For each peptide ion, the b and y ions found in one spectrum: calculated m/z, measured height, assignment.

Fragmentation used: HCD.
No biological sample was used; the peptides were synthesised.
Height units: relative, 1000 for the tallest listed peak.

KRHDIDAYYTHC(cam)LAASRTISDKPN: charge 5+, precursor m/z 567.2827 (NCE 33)
133.061:260 y1
211.635:60 b3²⁺
230.114:1000 y2
237.121:20 y4²⁺
269.148:410 b4²⁺
285.203:40 b2
325.690:290 b5²⁺
358.208:100 y3
383.204:330 b6²⁺
418.722:190 b7²⁺
422.262:60 b3
467.562:50 b11³⁺
478.245:130 y13³⁺
500.254:220 b8²⁺
509.270:40 y9²⁺
520.905:120 b12³⁺
523.932:180 y14³⁺
537.289:260 b4
544.788:100 y10²⁺
557.614:100 y15³⁺
558.600:30 b13³⁺
560.267:90 y5
580.307:250 y11²⁺
581.786:140 b9²⁺
582.279:110 b14³⁺
605.958:10 b15³⁺
611.969:170 y16³⁺
632.309:130 b10²⁺
636.849:210 y12²⁺
666.323:130 y17³⁺
673.352:30 y6
690.002:150 y18³⁺
700.839:80 b11²⁺
716.864:220 y13²⁺
728.344:210 y19³⁺
758.380:20 b19³⁺
765.400:60 b6
766.039:30 y20³⁺
774.399:30 y7
785.394:120 y14²⁺
787.390:40 b20³⁺
825.733:40 b21³⁺
835.918:70 y15²⁺
836.437:120 b7
908.433:20 b15²⁺
917.449:40 y16²⁺
930.500:80 y8
999.501:40 b8

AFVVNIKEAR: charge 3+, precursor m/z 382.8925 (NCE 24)
175.119:30 y1
219.113:150 b2
246.156:110 y2
308.692:10 y5²⁺
365.714:260 y6²⁺
375.199:60 y3
415.248:500 y7²⁺
464.782:1000 y8²⁺
503.294:170 y4
538.317:230 y9²⁺
616.378:100 y5
730.421:270 y6
829.489:80 y7

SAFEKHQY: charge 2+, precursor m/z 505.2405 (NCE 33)
159.076:800 b2
182.081:550 y1
288.150:20 y4²⁺
306.145:210 b3
310.140:210 y2
350.674:70 b6²⁺
352.672:40 y5²⁺
414.704:520 b7²⁺
426.206:1000 y6²⁺
435.187:100 b4
447.199:760 y3
461.725:400 y7²⁺
563.282:40 b5
575.294:490 y4
700.341:240 b6
704.336:600 y5
828.400:270 b7
851.405:830 y6
922.442:70 y7

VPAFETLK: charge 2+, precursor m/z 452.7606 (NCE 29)
147.113:40 y1
197.128:40 b2
361.245:20 y3
403.226:1000 y7²⁺
490.287:20 y4
637.356:140 y5
708.393:250 y6
805.445:210 y7

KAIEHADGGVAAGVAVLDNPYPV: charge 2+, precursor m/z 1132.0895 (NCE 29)
215.139:1000 y2
378.202:70 y3
475.255:260 y4
525.272:20 b11²⁺
560.791:20 b12²⁺
579.325:40 b5
589.298:190 y5
638.836:150 b14²⁺
650.362:50 b6
674.354:400 b15²⁺
723.889:260 b16²⁺
765.389:100 b7
780.431:80 b17²⁺
817.409:40 y7
822.410:20 b8
837.944:190 b18²⁺
879.432:30 b9
894.966:310 b19²⁺
911.460:20 y19²⁺
943.492:170 b20²⁺
975.981:30 y20²⁺
978.500:150 b10
987.515:20 y9
1025.024:200 b21²⁺
1049.537:100 b11
1120.575:100 b12
1177.596:40 b13
1276.664:100 b14
1347.702:80 b15
1446.770:70 b16

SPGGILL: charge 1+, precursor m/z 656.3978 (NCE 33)
132.102:40 y1
185.092:90 b2
242.114:120 b3
245.186:160 y2
299.135:750 b4
412.219:1000 b5
525.303:270 b6
569.366:120 y6

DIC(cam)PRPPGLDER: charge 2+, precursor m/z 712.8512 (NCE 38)
175.119:260 y1
229.118:50 b2
304.162:1000 y2
389.149:40 b3
392.203:60 y7²⁺
419.188:10 y3
518.780:30 y9²⁺
589.294:20 y5
598.796:20 y10²⁺
642.303:100 b5
655.338:200 y11²⁺
686.347:50 y6
783.400:220 y7
893.430:40 b8
1006.514:130 b9
1121.541:370 b10
1250.583:20 b11

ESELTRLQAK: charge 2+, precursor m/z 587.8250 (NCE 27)
217.082:339 b2
218.150:855 y2
346.124:419 b3
346.208:210 y3
415.266:387 y7²⁺
459.293:258 y4
479.254:129 b8²⁺
479.788:323 y8²⁺
514.772:177 b9²⁺
523.304:1000 y9²⁺
615.394:290 y5
716.441:791 y6
829.525:548 y7
957.500:709 b8
1028.537:726 b9
1045.600:113 y9